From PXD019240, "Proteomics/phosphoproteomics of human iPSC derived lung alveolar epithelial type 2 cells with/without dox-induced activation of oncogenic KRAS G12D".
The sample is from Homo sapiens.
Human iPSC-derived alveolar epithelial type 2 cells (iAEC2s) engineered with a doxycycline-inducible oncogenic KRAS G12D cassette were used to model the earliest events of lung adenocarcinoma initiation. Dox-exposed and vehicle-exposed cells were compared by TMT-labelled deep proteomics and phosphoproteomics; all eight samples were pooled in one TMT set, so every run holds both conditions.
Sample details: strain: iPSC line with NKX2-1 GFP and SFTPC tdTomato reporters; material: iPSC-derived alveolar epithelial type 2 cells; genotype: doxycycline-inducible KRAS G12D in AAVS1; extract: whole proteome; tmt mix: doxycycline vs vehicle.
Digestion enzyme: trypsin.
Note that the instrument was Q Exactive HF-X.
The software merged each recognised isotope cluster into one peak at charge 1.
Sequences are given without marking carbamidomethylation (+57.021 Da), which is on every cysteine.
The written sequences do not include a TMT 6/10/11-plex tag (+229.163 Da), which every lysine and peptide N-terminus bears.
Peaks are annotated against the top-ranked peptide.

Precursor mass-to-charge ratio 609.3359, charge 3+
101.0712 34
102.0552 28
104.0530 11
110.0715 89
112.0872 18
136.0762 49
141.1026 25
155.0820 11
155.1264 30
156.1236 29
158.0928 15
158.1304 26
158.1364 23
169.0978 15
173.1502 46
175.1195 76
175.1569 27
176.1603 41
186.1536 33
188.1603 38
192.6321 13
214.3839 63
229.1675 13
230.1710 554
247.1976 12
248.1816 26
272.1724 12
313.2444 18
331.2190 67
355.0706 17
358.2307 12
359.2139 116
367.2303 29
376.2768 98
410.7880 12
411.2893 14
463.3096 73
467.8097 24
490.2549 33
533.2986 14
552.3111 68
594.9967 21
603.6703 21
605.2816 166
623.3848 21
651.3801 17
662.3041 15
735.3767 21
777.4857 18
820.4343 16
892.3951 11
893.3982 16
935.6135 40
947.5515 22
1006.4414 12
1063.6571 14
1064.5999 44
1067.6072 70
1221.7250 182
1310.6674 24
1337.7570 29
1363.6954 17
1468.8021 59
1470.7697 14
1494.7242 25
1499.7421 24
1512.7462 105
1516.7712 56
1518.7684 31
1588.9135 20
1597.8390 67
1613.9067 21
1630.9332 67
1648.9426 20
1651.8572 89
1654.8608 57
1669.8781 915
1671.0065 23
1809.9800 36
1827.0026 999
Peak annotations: 102.0552 [imm E], 104.0530 [imm M], 230.1710 [tag ion], 331.2190 [a1], 359.2139 [b1], 376.2768 [y1], 410.7880 [y3++], 463.3096 [y2], 467.8097 [y4++], 490.2549 [b2], 605.2816 [b3], 662.3041 [b4], 892.3951 [b6], 1006.4414 [b7], 1063.6571 [y5], 1221.7250 [y7], 1363.6954 [b8]
Best hit: EMDGTENKSK [99%]
Modifications: only the fixed ones; Calculated mass: 1824.9860 Da; Precursor error: -0.1 ppm; Matched intensity: 27%; Cleavages seen: 9 of 9; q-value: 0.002; Protein: Alpha-enolase (ENO1, P06733); Position in protein: 96-105; Taxon: Homo sapiens